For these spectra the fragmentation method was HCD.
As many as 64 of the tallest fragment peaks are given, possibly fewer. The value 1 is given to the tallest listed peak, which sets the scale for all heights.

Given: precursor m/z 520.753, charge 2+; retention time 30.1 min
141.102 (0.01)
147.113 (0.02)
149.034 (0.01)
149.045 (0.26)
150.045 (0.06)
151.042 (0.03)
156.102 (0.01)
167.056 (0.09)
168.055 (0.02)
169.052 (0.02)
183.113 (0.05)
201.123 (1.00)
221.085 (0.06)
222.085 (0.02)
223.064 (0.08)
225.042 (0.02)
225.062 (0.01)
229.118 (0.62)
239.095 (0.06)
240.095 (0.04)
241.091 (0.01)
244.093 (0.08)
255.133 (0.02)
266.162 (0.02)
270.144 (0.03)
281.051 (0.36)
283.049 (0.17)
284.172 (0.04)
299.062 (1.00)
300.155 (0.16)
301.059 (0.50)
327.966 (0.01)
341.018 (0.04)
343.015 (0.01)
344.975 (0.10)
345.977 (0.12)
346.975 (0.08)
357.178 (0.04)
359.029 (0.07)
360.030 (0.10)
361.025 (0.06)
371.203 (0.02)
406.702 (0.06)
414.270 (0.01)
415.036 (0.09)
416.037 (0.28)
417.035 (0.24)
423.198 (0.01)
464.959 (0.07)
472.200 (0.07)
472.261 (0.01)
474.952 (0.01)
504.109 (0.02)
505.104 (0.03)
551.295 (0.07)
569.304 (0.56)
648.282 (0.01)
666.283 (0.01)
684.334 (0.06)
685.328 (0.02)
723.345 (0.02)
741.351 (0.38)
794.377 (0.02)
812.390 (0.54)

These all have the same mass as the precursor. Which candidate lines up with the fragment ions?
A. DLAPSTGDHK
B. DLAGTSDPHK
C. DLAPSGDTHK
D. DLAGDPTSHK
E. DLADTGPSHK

Answer: D
Matching b and y ions: 7 for A, 9 for B, 7 for C, 12 for D and 8 for E.

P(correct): 99%
Matched peaks:
* 201.12 = a(2)
* 229.12 = b(2)
* 569.30 = y(5)
* 812.39 = y(8)
* 741.35 = y(7)
* 300.16 = b(3)
* 244.09 = int AGD
* 472.20 = b(5)
* 551.30 = y(5)-H2O
* 684.33 = y(6)
* 406.70 = y(8)²⁺
* 284.17 = y(2)
* 357.18 = b(4)
* 371.20 = y(3)
* 794.38 = y(8)-H2O
* 266.16 = y(2)-H2O
* 723.35 = y(7)-H2O
* 147.11 = y(1)
* 423.20 = int PTSH